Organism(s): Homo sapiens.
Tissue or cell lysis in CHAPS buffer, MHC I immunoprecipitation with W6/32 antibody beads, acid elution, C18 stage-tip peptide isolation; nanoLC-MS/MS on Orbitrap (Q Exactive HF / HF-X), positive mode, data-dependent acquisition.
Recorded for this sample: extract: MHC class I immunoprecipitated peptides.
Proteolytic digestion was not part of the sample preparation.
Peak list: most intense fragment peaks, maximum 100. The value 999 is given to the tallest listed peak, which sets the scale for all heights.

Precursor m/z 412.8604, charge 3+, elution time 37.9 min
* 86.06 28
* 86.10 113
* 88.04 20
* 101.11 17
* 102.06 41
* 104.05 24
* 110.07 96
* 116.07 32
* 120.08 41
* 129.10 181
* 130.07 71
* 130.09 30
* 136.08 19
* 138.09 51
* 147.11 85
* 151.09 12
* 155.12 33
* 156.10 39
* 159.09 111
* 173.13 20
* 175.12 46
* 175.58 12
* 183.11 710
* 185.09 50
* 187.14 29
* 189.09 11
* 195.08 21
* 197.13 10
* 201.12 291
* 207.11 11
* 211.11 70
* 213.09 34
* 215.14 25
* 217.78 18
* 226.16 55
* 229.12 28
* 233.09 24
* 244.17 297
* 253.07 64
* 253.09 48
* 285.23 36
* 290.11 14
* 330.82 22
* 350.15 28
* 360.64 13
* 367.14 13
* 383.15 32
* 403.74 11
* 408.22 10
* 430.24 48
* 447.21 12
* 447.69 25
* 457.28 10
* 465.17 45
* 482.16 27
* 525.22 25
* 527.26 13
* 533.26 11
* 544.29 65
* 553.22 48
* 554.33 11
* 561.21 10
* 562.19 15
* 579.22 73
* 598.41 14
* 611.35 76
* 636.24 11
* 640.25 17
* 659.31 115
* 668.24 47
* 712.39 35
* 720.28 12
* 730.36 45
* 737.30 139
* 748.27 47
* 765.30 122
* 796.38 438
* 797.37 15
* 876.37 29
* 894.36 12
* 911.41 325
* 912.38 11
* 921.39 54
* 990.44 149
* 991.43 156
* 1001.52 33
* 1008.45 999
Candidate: EVPDHDNWPK
Confidence: 0.99
Modified residues: none
Intensity explained: 65%
Cleavages seen: 8 of 9
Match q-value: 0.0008
Protein match: Peroxisomal trans-2-enoyl-CoA reductase (PECR, Q9BY49)
Location: 273-282
Measured neutral mass: 1235.559 Da
Stretches of unproven order: E1-V2
Identified fragments: 88.04 Imm-D | 101.11 Imm-K | 102.06 a1 | 110.07 Imm-H | 129.10 y1-H2O | 130.09 y1-NH3 | 147.11 y1 | 159.09 Imm-W | 185.09 internal PD-CO | 197.13 internal VP | 201.12 a2 | 207.11 y3-NH3++ | 211.11 b2-H2O | 213.09 internal PD | 226.16 y2-H2O | 229.12 b2 | 244.17 y2 | 253.09 internal DH | 350.15 internal PDH | 367.14 internal HDN | 430.24 y3 | 447.21 y7-H2O++ | 447.69 y7-NH3++ | 465.17 internal PDHD | 482.16 internal DHDN | 527.26 y4-NH3 | 544.29 y4 | 553.22 internal HDNW | 579.22 internal PDHDN | 659.31 y5 | 765.30 internal PDHDNW | 796.38 y6 | 894.36 y7-NH3 | 911.41 y7 | 990.44 y8-H2O | 991.43 y8-NH3 | 1008.45 y8